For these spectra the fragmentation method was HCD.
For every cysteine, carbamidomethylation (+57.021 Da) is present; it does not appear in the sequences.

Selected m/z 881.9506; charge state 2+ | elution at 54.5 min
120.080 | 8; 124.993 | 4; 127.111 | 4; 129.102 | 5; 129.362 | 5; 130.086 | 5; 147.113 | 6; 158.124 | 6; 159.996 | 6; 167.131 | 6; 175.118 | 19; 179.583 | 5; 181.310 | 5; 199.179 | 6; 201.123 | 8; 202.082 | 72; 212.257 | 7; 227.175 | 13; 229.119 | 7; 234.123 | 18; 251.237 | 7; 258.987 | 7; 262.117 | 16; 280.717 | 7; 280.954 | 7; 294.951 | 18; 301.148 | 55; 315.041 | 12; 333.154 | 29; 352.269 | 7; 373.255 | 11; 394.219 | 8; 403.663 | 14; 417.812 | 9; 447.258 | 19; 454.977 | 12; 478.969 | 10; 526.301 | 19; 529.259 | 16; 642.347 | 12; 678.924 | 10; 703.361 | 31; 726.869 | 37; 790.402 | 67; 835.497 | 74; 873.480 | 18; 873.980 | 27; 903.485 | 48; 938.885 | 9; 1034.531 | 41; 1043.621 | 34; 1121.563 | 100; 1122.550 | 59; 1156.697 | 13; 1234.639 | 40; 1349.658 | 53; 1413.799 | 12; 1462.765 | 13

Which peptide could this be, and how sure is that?
#1 SNVLDISMLSSQDVVR (confidence 99%)

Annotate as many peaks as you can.
1121.563 -> y10, 202.082 -> b2, 790.402 -> y7, 301.148 -> b3, 1349.658 -> y12, 903.485 -> y8, 1034.531 -> y9, 1234.639 -> y11, 703.361 -> y6, 175.118 -> y1, 529.259 -> b5, 1462.765 -> y13, 642.347 -> b6, 373.255 -> y3, 201.123 -> int IS, 229.119 -> int LD

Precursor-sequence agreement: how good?
Theoretical m/z 881.9538; mass error -3.7 ppm.

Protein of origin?
Mediator of RNA polymerase II transcription subunit 13-like (MED13L, Q71F56), residues 1310 to 1325.

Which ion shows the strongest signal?
That's y10 at m/z 1121.563, in other words the last 10 residues (SMLSSQDVVR), charge 1+.

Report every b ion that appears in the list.
b2, b3, b5 and b6.